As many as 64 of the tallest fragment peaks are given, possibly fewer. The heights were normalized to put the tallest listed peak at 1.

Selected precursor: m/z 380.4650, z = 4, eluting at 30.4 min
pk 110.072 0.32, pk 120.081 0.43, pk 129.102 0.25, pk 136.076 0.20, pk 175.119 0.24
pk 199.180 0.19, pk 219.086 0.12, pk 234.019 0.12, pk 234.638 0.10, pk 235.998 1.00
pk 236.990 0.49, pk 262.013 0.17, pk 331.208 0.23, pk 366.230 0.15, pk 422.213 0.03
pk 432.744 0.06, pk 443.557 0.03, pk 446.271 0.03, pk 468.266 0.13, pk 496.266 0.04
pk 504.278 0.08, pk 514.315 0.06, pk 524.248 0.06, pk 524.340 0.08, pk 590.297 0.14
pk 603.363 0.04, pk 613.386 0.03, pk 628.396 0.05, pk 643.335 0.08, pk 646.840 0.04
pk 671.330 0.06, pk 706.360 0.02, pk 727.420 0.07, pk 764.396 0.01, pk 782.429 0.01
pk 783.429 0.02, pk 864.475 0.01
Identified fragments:
- 110.072: imm(H)
- 175.119: y1
- 199.180: a2
- 422.213: int AHNV
- 432.744: y7++
- 468.266: y8++
- 514.315: y4
- 590.297: y10++
- 613.386: y5
- 646.840: y11++
- 727.420: y6
- 864.475: y7
Likeliest peptide: IILDEAHNVKNPR
Posterior probability: 99%
Formula: C66H111N21O20; Theoretical neutral mass: 1517.8314 Da; Error: -0.3 ppm; Intensity explained: 25%; Bond coverage: 8 of 12; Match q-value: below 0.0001; Species: Mus musculus; Neutral mass: 1517.831 Da; Order not fixed by the main ion series: D4-E5, K10-P12

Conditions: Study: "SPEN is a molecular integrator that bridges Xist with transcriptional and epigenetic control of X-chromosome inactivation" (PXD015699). In terms of species, the sample is from Mus musculus. The sample: material: nuclear extract; extract: GFP-trap immunoprecipitate. Digestion enzyme: trypsin. The instrument was Q Exactive HF-X, and the fragmentation method was HCD.